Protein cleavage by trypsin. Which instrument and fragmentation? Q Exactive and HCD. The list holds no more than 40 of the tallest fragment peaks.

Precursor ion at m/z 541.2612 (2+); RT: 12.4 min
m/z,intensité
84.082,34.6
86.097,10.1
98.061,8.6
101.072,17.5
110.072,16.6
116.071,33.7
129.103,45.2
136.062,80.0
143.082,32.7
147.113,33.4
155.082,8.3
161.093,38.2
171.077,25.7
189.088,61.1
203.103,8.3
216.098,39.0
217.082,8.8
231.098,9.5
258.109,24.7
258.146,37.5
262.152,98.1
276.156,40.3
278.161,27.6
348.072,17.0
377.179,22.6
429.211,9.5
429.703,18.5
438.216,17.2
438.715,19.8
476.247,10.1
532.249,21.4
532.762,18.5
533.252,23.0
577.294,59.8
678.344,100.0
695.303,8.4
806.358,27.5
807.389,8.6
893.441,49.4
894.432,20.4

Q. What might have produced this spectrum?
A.
- STSQTTVDSR, 0.99

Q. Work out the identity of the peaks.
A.
| m/z | ion |
|---|---|
| 101.072 | immonium Q |
| 161.093 | a2 |
| 171.077 | b2-H2O |
| 189.088 | b2 |
| 203.103 | int TT |
| 216.098 | int SQ |
| 258.109 | b3-H2O |
| 262.152 | y2 |
| 377.179 | y3 |
| 438.216 | y8-H2O^2+ |
| 476.247 | y4 |
| 577.294 | y5 |
| 678.344 | y6 |
| 893.441 | y8 |

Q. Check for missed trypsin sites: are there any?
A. None present.

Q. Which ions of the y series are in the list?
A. y2, y3, y4, y5, y6 and y8.